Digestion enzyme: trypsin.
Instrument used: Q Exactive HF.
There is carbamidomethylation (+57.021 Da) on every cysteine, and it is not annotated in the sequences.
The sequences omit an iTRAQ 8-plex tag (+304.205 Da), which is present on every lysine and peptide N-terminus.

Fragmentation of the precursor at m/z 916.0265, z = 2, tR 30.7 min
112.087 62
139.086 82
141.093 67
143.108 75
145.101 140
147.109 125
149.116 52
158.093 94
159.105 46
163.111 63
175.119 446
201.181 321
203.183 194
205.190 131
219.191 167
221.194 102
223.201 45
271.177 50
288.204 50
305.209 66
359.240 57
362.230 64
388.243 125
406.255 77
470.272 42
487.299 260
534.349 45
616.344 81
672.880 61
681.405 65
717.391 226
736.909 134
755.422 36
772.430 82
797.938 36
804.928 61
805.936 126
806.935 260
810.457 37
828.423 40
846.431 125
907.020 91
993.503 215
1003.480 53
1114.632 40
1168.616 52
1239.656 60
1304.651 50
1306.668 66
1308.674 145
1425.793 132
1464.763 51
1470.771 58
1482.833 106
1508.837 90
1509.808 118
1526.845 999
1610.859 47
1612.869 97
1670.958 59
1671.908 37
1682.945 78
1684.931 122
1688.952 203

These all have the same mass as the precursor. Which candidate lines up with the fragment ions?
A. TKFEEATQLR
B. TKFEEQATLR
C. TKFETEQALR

Choose C, TKFETEQALR. Per candidate, the matched b and y ions number 8 for A, 8 for B and 13 for C.

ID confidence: almost certain
Fragment ions: R-NH3 immonium (112.087), y1-NH3+ (158.093), y1+ (175.119), y2-NH3+ (271.177), y2+ (288.204), y3+ (359.240), b1+ (406.255), y4-NH3+ (470.272), y4+ (487.299), y5+ (616.344), b6++ (672.880), y6+ (717.391), b7++ (736.909), b8++ (772.430), y7-H2O+ (828.423), y7+ (846.431), precursor-H2O++ (907.020), y8+ (993.503), y9+ (1425.793), b8-NH3+ (1526.845)